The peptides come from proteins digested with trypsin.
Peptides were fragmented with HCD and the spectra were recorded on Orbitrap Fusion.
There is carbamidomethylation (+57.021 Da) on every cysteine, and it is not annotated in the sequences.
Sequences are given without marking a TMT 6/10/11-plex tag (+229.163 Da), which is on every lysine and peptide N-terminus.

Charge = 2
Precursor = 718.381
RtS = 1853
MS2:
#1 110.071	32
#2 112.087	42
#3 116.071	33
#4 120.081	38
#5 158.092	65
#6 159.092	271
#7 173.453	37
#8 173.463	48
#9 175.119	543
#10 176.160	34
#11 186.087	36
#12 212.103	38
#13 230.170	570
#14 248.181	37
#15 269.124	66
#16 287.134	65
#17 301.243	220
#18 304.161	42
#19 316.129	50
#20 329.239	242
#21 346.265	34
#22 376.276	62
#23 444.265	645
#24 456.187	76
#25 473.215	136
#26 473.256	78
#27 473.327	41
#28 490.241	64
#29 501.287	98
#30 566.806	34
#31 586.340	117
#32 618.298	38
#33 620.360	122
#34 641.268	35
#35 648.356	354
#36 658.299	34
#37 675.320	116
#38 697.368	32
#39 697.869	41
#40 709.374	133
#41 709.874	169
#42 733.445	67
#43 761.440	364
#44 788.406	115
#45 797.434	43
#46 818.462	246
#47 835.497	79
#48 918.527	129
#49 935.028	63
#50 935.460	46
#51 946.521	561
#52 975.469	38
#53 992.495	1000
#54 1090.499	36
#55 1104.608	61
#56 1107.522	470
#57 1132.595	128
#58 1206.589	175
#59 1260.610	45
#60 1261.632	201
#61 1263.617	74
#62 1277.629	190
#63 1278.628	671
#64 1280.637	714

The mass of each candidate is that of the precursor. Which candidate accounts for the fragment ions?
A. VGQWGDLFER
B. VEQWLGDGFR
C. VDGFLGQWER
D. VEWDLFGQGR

Answer: C (VDGFLGQWER).

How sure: 0.99
Assigned peaks:
mz,ion
112.087,immonium R-NH3
120.081,immonium F
158.092,y1-NH3
159.092,immonium W
175.119,y1
186.087,internal-GQ
230.170,cleaved tag
287.134,y2-NH3
301.243,a1
304.161,y2
316.129,internal-WE
329.239,b1
444.265,b2
473.215,y3-NH3
490.241,y3
501.287,b3
618.298,y4
620.360,a4
648.356,b4
658.299,y5-NH3
675.320,y5
709.374,p-H2O 2+
709.874,p-NH3 2+
733.445,a5
761.440,b5
788.406,y6
818.462,b6
918.527,a7
946.521,b7
975.469,y8-NH3
992.495,y8
1090.499,y9-NH3
1104.608,a8
1107.522,y9
1132.595,b8
1261.632,b9